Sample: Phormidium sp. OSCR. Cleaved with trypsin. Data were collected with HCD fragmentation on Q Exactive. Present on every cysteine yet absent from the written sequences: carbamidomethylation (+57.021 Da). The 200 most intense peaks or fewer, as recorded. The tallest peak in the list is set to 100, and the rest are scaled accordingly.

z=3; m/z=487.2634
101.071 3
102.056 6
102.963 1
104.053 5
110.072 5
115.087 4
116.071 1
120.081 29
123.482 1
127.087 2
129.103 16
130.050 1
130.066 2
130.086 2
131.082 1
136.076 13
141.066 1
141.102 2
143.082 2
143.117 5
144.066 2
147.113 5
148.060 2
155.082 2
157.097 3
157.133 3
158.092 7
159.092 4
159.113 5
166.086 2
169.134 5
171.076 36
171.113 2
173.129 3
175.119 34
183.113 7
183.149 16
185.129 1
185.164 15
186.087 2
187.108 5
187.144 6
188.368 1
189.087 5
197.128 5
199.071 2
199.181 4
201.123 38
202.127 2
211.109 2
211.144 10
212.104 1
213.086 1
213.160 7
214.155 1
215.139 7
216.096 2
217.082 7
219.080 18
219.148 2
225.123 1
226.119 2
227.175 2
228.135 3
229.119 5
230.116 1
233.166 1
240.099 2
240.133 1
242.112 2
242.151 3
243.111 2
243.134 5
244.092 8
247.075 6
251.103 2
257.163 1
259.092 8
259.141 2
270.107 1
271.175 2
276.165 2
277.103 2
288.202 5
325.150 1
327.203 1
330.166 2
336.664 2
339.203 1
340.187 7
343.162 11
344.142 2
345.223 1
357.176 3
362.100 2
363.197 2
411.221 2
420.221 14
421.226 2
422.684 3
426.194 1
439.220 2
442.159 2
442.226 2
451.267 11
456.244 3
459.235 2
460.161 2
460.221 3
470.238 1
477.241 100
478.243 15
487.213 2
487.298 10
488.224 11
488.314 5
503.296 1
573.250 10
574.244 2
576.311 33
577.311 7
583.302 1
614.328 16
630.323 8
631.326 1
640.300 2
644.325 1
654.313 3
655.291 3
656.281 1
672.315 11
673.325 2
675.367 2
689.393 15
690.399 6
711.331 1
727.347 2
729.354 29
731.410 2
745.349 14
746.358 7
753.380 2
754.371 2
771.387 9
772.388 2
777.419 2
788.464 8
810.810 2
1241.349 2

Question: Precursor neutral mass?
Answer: A neutral mass of 1458.768 Da follows from (m/z − 1.00728) × 3.

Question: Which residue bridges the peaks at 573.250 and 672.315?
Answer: A residue mass of 99.068, that of valine (V), matches the observed gap of 99.065.

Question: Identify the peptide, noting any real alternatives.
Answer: TDINEVVLVGGSTR
Est. probability: 0.99

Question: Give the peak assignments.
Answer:
- 102.056: imm. E
- 158.092: y(1)-NH3
- 175.119: y(1)
- 189.087: a(2)
- 199.071: b(2)-H2O
- 217.082: b(2)
- 230.116: y(5)-H2O++
- 259.141: y(2)-NH3
- 276.165: y(2)
- 327.203: internal LVGG
- 330.166: b(3)
- 343.162: internal DIN
- 357.176: internal INE
- 363.197: y(3)
- 420.221: y(4)
- 421.226: y(4) isotope
- 426.194: b(4)-H2O
- 442.226: internal NEVV
- 456.244: internal INEV
- 459.235: y(5)-H2O
- 460.221: y(5)-NH3
- 477.241: y(5)
- 478.243: y(5) isotope
- 573.250: b(5)
- 576.311: y(6)
- 577.311: y(6) isotope
- 644.325: a(6)
- 654.313: b(6)-H2O
- 655.291: b(6)-NH3
- 672.315: b(6)
- 673.325: b(6) isotope
- 689.393: y(7)
- 690.399: y(7) isotope
- 753.380: b(7)-H2O
- 754.371: b(7)-NH3
- 771.387: b(7)
- 772.388: b(7) isotope
- 788.464: y(8)
Another precursor seems to contribute: DMDYYLR, 2+, precursor 488.22. Ions: b(2) 247.075, y(2) 288.202, b(3) 362.100, y(3) 451.267, y(4) 614.328, y(5) 729.354